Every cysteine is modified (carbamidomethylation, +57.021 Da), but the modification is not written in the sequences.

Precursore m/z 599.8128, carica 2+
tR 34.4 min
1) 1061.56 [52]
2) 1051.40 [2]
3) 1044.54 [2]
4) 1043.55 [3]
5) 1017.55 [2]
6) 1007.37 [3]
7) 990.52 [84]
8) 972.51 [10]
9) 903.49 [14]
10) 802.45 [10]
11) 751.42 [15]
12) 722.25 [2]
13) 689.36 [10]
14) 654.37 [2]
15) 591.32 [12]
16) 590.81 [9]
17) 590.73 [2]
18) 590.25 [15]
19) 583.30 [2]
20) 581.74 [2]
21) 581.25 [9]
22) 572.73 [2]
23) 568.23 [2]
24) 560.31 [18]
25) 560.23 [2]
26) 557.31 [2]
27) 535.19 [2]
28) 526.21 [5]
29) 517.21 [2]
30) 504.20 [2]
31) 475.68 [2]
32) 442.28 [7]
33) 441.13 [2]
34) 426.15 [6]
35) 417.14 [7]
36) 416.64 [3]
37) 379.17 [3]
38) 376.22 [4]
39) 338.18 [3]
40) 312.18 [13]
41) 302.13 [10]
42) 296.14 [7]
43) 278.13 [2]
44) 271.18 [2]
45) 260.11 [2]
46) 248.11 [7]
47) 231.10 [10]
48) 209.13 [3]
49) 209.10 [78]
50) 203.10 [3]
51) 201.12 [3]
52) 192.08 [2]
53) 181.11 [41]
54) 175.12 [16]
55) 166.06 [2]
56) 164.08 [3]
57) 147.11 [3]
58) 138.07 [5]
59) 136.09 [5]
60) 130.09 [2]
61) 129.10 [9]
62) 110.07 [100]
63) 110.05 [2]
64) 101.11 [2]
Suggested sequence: HASTLEGNTIR (prob. 65%); HATSLEGNTIR (prob. 10%); something unlisted (prob. 25%)
These differ by one swap of neighbours.
Observed mass: 1197.611 Da
Peaks accounted for (top candidate):
immonium H	110.07
y_1	175.12
a_2	181.11
b_2	209.10
y_2-NH3	271.18
b_3-H2O	278.13
b_3	296.14
b_4-H2O	379.17
y_5	560.31
p-H2O^2	590.81
y_6	689.36
y_7	802.45
y_8	903.49
y_9-H2O	972.51
y_9	990.52
y_10-H2O	1043.55
y_10-NH3	1044.54
y_10	1061.56

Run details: Proteins were proteolysed with trypsin. Acquisition instrument: Q Exactive.